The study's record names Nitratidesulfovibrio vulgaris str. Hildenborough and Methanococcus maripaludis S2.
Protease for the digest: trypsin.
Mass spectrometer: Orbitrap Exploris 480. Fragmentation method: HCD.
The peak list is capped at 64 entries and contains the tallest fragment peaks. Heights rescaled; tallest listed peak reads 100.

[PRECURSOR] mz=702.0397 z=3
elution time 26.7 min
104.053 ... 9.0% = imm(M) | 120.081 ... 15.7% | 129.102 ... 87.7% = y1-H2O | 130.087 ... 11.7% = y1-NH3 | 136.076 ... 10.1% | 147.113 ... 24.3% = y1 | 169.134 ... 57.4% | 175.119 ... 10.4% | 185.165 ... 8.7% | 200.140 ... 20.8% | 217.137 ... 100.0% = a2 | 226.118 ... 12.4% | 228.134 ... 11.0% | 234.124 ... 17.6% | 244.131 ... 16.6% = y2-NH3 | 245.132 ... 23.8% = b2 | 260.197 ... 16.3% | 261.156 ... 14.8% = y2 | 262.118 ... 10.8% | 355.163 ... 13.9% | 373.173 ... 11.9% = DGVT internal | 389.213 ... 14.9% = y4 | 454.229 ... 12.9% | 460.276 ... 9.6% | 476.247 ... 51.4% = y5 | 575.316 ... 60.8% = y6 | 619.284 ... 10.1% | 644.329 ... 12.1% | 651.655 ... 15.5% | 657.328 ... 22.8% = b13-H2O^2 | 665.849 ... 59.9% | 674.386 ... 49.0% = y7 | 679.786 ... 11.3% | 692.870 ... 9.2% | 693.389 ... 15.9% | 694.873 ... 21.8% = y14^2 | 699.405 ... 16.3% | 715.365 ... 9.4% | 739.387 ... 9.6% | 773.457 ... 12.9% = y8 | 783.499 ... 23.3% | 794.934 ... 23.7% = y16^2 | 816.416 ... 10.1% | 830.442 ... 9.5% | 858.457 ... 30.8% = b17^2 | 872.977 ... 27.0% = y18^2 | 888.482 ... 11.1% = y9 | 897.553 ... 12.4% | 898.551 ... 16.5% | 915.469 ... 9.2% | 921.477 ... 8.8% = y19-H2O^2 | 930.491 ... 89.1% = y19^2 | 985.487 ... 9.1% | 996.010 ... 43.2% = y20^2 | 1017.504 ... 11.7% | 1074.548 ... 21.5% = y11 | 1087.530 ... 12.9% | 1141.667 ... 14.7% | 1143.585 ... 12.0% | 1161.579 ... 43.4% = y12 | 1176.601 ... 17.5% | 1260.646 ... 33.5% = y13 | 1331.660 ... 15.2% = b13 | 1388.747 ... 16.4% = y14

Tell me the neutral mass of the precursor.
Multiplying (m/z − 1.00728) by 3 gives a neutral mass of 2103.097 Da.

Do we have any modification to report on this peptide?
Nope.

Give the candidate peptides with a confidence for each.
1. IMDGVTVKVSGEDVVVSGANK 0.99